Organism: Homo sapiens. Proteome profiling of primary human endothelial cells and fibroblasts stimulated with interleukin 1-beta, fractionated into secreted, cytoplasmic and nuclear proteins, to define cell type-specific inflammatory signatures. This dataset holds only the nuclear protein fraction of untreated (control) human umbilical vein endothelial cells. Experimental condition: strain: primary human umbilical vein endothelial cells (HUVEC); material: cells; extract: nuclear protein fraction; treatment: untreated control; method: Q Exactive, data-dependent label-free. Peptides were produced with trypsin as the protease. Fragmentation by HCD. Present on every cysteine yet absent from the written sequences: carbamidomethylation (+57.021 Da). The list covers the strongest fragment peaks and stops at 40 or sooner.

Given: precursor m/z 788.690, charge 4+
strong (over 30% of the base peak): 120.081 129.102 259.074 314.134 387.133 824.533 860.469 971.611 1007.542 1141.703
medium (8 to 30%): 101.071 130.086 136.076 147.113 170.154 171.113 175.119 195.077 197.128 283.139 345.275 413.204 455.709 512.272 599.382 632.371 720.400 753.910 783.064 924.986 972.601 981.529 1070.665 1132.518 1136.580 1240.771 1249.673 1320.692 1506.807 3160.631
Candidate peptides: {"EGNKPVLFQGNTNPTDVVVAVFPKPLITR isolated at M+1": "fairly confident, 85%"}
Mods: none
Intensity explained: 44%
Taxon: Homo sapiens
Neutral mass: 3150.731 Da (M+1 peak)
Annotation:
| m/z | ion |
|---|---|
| 175.119 | y1 |
| 599.382 | y5 |
| 824.533 | y7 |
| 971.611 | y8 |
| 1070.665 | y9 |
| 1141.703 | y10 |
| 1240.771 | y11 |
| 720.400 | b7-H2O |
| 314.134 | int PTD |
| 413.204 | int PTDV |
| 512.272 | int PTDVV |
| 101.071 | immonium Q |
| 120.081 | immonium F |
Looks chimeric with: QM[Oxidation]QLENVSVALEFLDRESIK (3+), giving y1 147.113, y5 632.371, y8 1007.542, y10 1249.673, y13 1506.807